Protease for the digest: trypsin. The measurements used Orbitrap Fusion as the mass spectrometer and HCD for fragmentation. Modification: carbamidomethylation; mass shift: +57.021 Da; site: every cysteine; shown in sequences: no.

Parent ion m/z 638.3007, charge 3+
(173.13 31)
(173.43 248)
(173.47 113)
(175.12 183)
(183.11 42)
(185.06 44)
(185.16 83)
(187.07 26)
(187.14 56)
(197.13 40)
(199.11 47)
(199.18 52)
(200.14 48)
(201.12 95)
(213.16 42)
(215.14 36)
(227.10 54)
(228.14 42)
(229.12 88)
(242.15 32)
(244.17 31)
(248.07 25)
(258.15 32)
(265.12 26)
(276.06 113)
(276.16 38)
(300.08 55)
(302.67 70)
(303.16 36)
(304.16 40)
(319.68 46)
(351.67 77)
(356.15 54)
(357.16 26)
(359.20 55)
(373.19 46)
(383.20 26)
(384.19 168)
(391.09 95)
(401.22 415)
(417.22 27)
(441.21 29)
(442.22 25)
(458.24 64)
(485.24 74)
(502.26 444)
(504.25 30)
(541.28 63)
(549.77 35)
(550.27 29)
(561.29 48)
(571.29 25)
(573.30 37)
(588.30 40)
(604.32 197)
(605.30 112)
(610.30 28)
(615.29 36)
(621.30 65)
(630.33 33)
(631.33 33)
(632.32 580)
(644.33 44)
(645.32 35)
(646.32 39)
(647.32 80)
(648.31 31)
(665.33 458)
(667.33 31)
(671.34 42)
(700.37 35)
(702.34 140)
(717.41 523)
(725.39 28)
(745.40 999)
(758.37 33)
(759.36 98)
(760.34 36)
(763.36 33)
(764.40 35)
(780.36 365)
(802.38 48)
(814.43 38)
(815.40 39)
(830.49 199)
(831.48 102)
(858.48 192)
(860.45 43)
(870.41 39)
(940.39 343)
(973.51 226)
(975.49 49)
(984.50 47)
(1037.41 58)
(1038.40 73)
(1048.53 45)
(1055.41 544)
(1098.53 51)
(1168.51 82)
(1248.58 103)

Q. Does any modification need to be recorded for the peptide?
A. The answer is no.

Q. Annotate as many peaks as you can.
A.
y(1): 175.12
y(2): 304.16
y(3): 401.22
y(4): 502.26
y(5): 665.33
y(6): 780.36
y(7): 940.39
y(8): 1055.41
y(9): 1168.51
b(5): 485.24
b(6): 632.32
b(7): 745.40
b(8): 858.48
b(9): 973.51
b(11): 1248.58
y(3)-NH3: 384.19
y(5)-H2O: 647.32
y(8)-H2O: 1037.41
b(6)-NH3: 615.29
a(6): 604.32
a(7): 717.41
a(8): 830.49
int(TP): 199.11
int(PE): 227.10
int(ID): 229.12
int(DC): 276.06
int(DCD): 391.09

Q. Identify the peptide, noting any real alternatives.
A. VRDGGFLIDCDYTPER 99%

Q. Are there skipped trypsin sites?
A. Count: 1. Location: after R2.